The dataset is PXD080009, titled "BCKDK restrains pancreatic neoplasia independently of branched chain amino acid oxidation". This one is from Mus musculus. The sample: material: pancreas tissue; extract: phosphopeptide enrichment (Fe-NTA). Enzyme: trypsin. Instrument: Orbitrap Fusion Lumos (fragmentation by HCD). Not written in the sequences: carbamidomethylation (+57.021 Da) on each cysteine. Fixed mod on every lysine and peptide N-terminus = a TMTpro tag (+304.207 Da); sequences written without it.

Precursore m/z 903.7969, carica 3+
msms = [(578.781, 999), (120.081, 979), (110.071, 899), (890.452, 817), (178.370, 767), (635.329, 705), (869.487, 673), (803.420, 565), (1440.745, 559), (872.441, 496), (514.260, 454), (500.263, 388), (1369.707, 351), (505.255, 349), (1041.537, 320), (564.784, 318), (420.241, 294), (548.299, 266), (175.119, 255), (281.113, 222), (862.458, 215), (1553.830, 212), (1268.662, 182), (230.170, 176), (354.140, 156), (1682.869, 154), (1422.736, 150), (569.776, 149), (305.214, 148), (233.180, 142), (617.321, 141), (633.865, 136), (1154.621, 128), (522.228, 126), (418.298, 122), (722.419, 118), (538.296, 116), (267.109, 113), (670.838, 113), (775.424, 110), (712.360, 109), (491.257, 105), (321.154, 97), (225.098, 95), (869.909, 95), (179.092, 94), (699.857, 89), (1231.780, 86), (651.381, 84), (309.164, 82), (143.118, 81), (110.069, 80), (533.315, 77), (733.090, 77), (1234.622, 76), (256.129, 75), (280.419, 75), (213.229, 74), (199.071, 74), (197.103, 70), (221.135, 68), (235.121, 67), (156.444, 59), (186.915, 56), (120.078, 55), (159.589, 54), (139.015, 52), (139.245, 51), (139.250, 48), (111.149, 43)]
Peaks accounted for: y1 = 175.12, y4 = 538.30, y5 = 651.38, y6 = 722.42, y7 = 869.49, y9 = 1041.54, y10 = 1154.62, y11 = 1268.66, y12 = 1369.71, y13 = 1440.75, y14 = 1553.83, y15 = 1682.87, b1 = 420.24, b2 = 548.30, b3 = 635.33, b5 = 803.42, b6 = 890.45, b7++ = 514.26, b8++ = 578.78, b10++ = 670.84, y2-NH3 = 321.15, y13-H2O = 1422.74, b3-H2O = 617.32, b6-H2O = 872.44, b7-H2O++ = 505.26, b8-H2O++ = 569.78, b11-H2O++ = 712.36, a5 = 775.42, a6 = 862.46, int SH-CO = 197.10, int SH = 225.10, int SPA = 256.13, int HE = 267.11, int SHE = 354.14, int PASHE = 522.23, Imm-H = 110.07, Imm-F = 120.08, intact tag = 305.21
Sequence: DQSPASHEIATNLGDFAISLYR
How sure: almost certain, 99%
Runners-up: none found
Elemental formula: C113[13C]7H186N30[15N]2O39; Monoisotopic mass: 2708.3730 Da; Intensity explained: 75%; Bond coverage: 17 of 21; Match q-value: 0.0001; Stretches of unproven order: P4-A5, G14-D15, S19-Y21